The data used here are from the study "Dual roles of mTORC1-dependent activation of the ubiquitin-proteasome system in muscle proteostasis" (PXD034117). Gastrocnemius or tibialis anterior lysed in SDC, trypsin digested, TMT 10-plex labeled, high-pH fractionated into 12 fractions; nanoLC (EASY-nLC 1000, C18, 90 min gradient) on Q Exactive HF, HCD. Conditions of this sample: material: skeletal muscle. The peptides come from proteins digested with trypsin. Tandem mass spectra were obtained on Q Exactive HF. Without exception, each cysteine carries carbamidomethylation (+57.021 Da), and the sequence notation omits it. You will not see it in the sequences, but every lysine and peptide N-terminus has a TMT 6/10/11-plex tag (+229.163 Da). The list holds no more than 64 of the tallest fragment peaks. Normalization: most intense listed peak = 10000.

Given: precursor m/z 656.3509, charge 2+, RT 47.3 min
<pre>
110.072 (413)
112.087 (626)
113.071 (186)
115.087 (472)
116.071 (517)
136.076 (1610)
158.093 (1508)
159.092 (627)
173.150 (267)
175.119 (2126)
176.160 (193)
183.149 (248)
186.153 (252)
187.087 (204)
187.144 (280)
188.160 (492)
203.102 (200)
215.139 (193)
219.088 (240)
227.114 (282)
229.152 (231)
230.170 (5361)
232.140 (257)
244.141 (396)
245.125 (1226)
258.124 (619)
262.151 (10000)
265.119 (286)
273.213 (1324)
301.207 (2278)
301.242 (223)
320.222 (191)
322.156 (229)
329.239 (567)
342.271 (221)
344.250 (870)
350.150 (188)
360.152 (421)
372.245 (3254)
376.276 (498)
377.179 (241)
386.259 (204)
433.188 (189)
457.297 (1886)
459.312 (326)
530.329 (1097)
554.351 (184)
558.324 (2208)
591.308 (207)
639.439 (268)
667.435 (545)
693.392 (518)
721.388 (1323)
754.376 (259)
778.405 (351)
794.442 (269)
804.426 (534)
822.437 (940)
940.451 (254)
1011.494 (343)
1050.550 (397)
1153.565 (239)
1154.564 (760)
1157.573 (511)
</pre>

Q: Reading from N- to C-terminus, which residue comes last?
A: R, that is, arginine.

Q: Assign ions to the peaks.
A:
m/z 175.119: y1 +R
m/z 262.151: y2 +S
m/z 377.179: y3 +D
m/z 591.308: y5 +TI
m/z 754.376: y6 +Y
m/z 940.451: y7 +W
m/z 1011.494: y8 +A
m/z 301.207: b1 +A
m/z 372.245: b2 +A
m/z 558.324: b3 +W
m/z 721.388: b4 +Y
m/z 822.437: b5 +T
m/z 1050.550: b7 +ID
m/z 158.093: y1-NH3
m/z 244.141: y2-H2O
m/z 245.125: y2-NH3
m/z 360.152: y3-NH3
m/z 804.426: b5-H2O
m/z 273.213: a1
m/z 344.250: a2
m/z 530.329: a3
m/z 693.392: a4
m/z 794.442: a5
m/z 187.144: int(TI-CO)
m/z 215.139: int(TI)
m/z 258.124: int(AW)
m/z 265.119: int(YT)
m/z 322.156: int(WY-CO)
m/z 350.150: int(WY)
m/z 112.087: immonium R-NH3
m/z 136.076: immonium Y
m/z 159.092: immonium W
m/z 230.170: tag ion

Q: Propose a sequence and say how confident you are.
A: AAWYTIDSR, very high, 99%

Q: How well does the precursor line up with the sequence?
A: The computed m/z is 656.3484; the error is therefore +3.9 ppm.